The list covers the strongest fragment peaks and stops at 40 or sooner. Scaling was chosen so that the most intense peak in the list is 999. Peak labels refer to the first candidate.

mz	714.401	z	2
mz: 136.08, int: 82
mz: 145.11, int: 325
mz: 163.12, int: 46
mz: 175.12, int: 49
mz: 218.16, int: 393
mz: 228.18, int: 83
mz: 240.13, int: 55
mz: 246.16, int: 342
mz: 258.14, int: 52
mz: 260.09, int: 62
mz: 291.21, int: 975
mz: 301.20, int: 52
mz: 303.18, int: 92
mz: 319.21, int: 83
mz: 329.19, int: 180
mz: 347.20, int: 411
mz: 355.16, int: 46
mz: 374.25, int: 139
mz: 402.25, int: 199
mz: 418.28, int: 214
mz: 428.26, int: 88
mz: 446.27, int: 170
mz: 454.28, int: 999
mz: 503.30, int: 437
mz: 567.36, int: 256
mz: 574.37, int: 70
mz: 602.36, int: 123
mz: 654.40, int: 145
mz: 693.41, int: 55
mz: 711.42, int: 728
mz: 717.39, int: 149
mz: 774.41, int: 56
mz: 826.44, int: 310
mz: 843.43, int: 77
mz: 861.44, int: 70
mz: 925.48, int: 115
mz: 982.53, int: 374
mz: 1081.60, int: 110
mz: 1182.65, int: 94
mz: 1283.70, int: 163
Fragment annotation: 136.08 is immonium Y | 145.11 is tag ion | 218.16 is a1 | 240.13 is int(TVG-H2O) | 246.16 is b1 | 258.14 is int(TVG) | 260.09 is int(DGS) | 291.21 is y1 | 319.21 is a2 | 329.19 is b2-H2O | 347.20 is b2 | 418.28 is a3 | 428.26 is b3-H2O | 446.27 is b3 | 454.28 is y2 | 503.30 is b4 | 567.36 is y3 | 574.37 is a5 | 602.36 is b5 | 654.40 is y4 | 693.41 is y5-H2O | 711.42 is y5 | 717.39 is b6 | 774.41 is b7 | 826.44 is y6 | 843.43 is b8-H2O | 861.44 is b8 | 982.53 is y8 | 1081.60 is y9 | 1182.65 is y10
Candidates, best first:
#1 (+144.10)-TTVGVDGSLYK(+144.10) (secure)
Mods: an iTRAQ 4-plex tag on the N-terminus and an iTRAQ 4-plex tag on K11 | Elemental formula: C58[13C]6H106N14[15N]2O20 | Explained intensity: 88% | Backbone bonds with an ion: 10 of 10 | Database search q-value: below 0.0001 | Organism: Mus musculus | Precursor neutral mass: 1426.787 Da

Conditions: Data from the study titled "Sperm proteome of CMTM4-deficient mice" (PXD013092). Sampled organism(s): Mus musculus. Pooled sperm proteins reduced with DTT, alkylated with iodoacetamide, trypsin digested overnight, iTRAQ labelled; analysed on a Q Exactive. Experimental condition: material: sperm; itraq mix: Cmtm4 knockout and wild type. Proteins were proteolysed with trypsin. The mass spectrometer was Q Exactive.